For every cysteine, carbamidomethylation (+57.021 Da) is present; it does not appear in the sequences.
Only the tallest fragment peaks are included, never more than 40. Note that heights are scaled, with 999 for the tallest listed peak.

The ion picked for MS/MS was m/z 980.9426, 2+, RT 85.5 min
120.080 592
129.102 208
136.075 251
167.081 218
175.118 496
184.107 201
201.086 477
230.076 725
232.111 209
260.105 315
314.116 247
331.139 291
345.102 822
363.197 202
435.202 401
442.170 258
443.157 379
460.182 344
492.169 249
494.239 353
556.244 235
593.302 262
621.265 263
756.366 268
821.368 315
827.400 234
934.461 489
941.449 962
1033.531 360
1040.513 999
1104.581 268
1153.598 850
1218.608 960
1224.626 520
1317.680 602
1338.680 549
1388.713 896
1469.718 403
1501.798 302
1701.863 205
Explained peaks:
y1	175.118
y3	363.197
y4	494.239
y5	593.302
y6	756.366
y7	827.400
y8	941.449
y9	1040.513
y10	1153.598
y11	1224.626
y12	1338.680
y13	1469.718
b2	230.076
b3	345.102
b4	492.169
Imm-F	120.080
Imm-Y	136.075
Top candidate: NDDFMNALVNAYVMTSR
Chance of being right: 99%
Calculated mass: 1959.8819 Da
Mass error: -5.7 ppm
Intensity explained: 51%
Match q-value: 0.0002
Taxon: Mus musculus
Observed mass: 1959.871 Da
Order taken from the database: N1-D2, T15-S16
Likely interfering peptide: QMAEIAVNAVLTVADMER (2+), giving b2 260.105, b3 331.139, y3 435.202, b4 460.182, y5 621.265, y8 934.461, y9 1033.531, y11 1218.608, y12 1317.680, y13 1388.713, y14 1501.798

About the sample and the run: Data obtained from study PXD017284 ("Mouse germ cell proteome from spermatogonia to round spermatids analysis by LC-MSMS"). Sample organism: Mus musculus. Conditions of this sample: material: male germ cells; fraction: fraction 4. enzyme=trypsin. Fragmentation was carried out by HCD, with Q Exactive HF as the instrument.